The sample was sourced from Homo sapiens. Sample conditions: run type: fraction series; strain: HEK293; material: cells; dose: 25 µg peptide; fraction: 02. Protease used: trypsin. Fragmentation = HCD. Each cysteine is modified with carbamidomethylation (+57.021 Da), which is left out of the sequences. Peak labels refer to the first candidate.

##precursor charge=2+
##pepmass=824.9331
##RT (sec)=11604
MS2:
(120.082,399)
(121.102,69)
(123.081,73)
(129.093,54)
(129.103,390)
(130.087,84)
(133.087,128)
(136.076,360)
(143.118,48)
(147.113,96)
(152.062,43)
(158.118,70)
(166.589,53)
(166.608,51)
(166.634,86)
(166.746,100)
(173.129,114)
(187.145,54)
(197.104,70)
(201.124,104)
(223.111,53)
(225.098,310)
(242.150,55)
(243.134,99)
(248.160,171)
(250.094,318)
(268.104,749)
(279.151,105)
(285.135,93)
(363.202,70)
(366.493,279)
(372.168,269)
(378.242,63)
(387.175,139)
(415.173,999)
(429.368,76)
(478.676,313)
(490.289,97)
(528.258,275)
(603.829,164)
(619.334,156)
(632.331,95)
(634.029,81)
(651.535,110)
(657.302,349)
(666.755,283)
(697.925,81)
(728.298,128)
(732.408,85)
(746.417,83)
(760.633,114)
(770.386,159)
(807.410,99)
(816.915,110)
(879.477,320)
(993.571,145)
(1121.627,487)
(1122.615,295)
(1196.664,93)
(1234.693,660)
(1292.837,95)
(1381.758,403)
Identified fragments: 147.113 [y1 +K]; 248.160 [y2 +T]; 490.289 [y4 +EL]; 619.334 [y5 +E]; 732.408 [y6 +L]; 879.477 [y7 +F]; 1121.627 [y9 +EI]; 1234.693 [y10 +I]; 1381.758 [y11 +F]; 268.104 [b2 +[Carbamyl]-SH]; 415.173 [b3 +F]; 528.258 [b4 +I]; 657.302 [b5 +E]; 770.386 [b6 +I]; 129.103 [y1-H2O]; 130.087 [y1-NH3]; 250.094 [b2-H2O]; 387.175 [a3]; 243.134 [IE internal]; 285.135 [HF internal]; 120.082 [Imm-F]
Candidate sequences: {"[Carbamyl]-SHFIEIFLEELTK": "firm, 99%"}
Chemical formula: C77H117N17O23
Theoretical neutral mass: 1647.8508 Da
Mass error: +0.5 ppm
Explained intensity: 56%
Cleavages seen: 10 of 12
Protein match: Ribosomal RNA processing protein 1 homolog A (RRP1, P56182)
Protein positions: 167-179
Neutral mass: 1647.852 Da